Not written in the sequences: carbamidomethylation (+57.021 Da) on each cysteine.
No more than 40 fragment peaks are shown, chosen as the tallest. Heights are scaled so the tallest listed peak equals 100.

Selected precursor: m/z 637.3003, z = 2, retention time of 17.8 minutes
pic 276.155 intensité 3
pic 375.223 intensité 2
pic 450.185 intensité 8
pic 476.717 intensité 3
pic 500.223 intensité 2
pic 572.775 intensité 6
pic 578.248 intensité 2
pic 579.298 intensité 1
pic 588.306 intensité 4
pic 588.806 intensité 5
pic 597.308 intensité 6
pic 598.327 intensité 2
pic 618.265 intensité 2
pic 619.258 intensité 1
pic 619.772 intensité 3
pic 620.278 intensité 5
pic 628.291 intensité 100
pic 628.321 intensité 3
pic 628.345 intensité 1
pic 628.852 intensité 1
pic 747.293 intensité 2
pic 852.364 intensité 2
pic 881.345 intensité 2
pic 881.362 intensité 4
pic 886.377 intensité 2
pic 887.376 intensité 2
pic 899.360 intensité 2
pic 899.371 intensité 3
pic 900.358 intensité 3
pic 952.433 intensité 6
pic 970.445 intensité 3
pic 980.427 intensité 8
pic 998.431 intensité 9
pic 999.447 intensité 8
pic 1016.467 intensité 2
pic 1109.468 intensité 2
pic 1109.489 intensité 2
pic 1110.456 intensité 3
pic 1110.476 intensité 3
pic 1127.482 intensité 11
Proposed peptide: EQLREY[+79.9663]VEK (90%)
Formula: C52H85N14O21P | Theoretical neutral mass: 1272.5751 Da | Matched intensity: 78% | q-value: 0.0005 | Source protein: Symplekin (SYMPK, Q92797) | Species: Homo sapiens | Order not fixed by the main ion series: L3-R4, E5-Y6
Fragment matches: 276.155 is y2 | 375.223 is y3 | 450.185 is b6++ | 500.223 is y7-NH3++ | 572.775 is y8++ | 588.306 is precursor-H3PO4++ | 588.806 is precursor-H3PO4++ isotope | 628.291 is precursor-H2O++ | 747.293 is y5 | 881.362 is b6-H2O | 886.377 is y6-NH3 | 887.376 is y6-NH3 isotope | 899.371 is b6 | 980.427 is b7-H2O | 998.431 is b7 | 999.447 is y7-NH3 | 1016.467 is y7 | 1109.468 is b8-H2O | 1110.456 is b8-NH3 | 1110.476 is b8-H2O isotope | 1127.482 is b8

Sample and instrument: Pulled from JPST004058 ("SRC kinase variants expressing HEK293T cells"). The sample was taken from Homo sapiens. Experimental condition: strain: HEK293T; material: cell lysate; extract: TiO2 phosphopeptide enrichment. The sample was digested using trypsin.